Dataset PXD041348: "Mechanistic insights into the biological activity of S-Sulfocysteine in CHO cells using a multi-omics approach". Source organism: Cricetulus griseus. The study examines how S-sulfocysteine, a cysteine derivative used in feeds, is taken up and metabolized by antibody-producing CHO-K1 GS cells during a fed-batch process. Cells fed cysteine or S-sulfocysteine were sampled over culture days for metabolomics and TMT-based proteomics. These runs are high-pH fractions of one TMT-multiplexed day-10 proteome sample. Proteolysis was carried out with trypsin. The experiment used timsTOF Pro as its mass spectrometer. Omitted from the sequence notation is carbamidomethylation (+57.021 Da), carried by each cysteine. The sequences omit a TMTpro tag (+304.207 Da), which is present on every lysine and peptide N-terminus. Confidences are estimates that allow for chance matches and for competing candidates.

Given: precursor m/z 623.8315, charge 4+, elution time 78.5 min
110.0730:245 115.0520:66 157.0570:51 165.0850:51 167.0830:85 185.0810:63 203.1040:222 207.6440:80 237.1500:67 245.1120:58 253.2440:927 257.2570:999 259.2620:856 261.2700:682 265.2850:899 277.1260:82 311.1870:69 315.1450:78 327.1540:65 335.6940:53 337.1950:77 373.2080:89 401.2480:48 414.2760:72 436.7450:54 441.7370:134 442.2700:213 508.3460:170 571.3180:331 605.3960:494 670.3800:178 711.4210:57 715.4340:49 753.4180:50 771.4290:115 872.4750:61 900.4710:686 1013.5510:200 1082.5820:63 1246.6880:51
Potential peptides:
1. HEVTEISNTDVETQPGK: 99%
Modified residues: only the fixed ones; Theoretical neutral mass: 2491.3051 Da; Precursor error: -3.3 ppm; Bonds covered: 8 of 16; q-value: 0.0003; Neutral mass: 2491.297 Da; Residues the ladder does not order: S7-Q14, G16-K17
Fragment assignments: y(2) = 508.3460, y(3) = 605.3960, b(1) = 442.2700, b(2) = 571.3180, b(3) = 670.3800, b(3)++ = 335.6940, b(4) = 771.4290, b(5) = 900.4710, b(6) = 1013.5510, b(4)-H2O = 753.4180, b(5)-H2O++ = 441.7370, b(7)-H2O = 1082.5820, a(1) = 414.2760, a(5) = 872.4750, Imm-H = 110.0730